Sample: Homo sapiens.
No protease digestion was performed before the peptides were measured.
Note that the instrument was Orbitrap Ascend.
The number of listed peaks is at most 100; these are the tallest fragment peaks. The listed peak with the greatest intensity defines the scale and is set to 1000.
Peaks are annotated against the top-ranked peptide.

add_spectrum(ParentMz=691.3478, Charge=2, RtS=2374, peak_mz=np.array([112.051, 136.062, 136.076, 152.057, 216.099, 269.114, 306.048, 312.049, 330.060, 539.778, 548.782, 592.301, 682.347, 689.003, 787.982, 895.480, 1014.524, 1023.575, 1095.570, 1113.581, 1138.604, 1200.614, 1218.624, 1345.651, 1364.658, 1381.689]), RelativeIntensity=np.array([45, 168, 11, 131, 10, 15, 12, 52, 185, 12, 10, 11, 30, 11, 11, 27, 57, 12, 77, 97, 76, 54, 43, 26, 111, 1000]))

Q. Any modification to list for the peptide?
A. No, nothing to report.

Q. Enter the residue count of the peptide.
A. 11 residues long.

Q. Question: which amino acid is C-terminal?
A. Y, that is, tyrosine.

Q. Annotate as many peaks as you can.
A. {"136.076": "immonium Y", "216.099": "a2", "269.114": "y2", "548.782": "b9-NH3++", "592.301": "b10-NH3++", "682.347": "p-H2O++", "895.480": "y7", "1023.575": "y8", "1095.570": "b9-H2O", "1113.581": "b9", "1138.604": "y9", "1200.614": "b10", "1381.689": "p"}

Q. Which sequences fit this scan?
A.
1. NEDKWRGKVSY (firm)

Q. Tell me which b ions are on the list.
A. b9 and b10.

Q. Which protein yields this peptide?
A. Interferon-induced GTP-binding protein Mx1 (MX1, P20591), residues 116 to 126.